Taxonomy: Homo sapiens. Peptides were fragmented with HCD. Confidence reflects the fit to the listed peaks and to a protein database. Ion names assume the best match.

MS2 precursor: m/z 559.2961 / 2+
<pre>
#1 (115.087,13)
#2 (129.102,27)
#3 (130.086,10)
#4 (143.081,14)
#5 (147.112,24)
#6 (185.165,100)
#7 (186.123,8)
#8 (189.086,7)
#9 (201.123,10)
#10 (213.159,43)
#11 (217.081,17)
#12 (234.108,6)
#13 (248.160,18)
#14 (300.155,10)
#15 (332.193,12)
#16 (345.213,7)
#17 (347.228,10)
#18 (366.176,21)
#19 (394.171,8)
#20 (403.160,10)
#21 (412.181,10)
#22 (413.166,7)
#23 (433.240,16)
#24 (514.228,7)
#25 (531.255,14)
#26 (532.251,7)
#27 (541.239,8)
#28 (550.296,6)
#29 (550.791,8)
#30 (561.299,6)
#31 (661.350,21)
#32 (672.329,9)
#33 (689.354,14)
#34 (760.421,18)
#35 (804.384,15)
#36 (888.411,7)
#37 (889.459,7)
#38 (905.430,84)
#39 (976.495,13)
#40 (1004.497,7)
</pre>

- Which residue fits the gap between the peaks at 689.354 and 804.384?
  Subtraction gives 115.030, which matches the residue mass of aspartate (D) (115.027).

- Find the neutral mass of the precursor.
  With 1.00728 as the proton mass, (m/z − 1.00728) × 2 = 1116.578 Da.

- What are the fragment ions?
  147.11 [y1 +K], 332.19 [y3 +GQ], 433.24 [y4 +T], 561.30 [y5 +Q], 689.35 [y6 +Q], 804.38 [y7 +D], 905.43 [y8 +T], 1004.50 [y9 +V], 213.16 [b2 +IV], 129.10 [y1-H2O], 130.09 [y1-NH3], 672.33 [y6-NH3], 888.41 [y8-NH3], 185.17 [a2], 189.09 [internal TD-CO], 201.12 [internal VT], 217.08 [internal TD]

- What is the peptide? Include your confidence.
  1. IVTDQQTGQK (0.99)

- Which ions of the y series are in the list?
  y1, y3, y4, y5, y6, y7, y8 and y9.